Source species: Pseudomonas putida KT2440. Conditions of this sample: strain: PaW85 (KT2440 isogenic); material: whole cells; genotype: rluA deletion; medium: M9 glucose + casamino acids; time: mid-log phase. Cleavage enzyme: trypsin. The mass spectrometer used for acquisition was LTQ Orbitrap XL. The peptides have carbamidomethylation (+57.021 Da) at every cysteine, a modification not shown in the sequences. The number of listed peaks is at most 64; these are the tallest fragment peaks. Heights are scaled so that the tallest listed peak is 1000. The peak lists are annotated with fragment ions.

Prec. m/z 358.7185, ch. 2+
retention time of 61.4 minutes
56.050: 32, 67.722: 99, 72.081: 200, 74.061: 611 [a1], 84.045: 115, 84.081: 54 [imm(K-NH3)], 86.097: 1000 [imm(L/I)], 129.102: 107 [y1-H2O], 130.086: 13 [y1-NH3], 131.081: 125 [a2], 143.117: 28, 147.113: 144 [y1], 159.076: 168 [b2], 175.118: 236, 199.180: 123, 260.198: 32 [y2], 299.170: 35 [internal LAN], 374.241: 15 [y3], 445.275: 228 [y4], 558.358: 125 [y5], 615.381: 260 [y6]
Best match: TGLANLK
How sure: very high
Next best: none in contention
PTMs: none; Molecular formula: C31H57N9O10; Theoretical neutral mass: 715.4228 Da; Mass error: -0.5 ppm; Matched intensity: 78%; Bonds covered: 6 of 6; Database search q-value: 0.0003; Source protein: DNA mismatch repair protein MutS (mutS, Q88ME7); Protein's organism: Pseudomonas putida; Neutral mass: 715.422 Da; Residues whose order the peaks leave open: none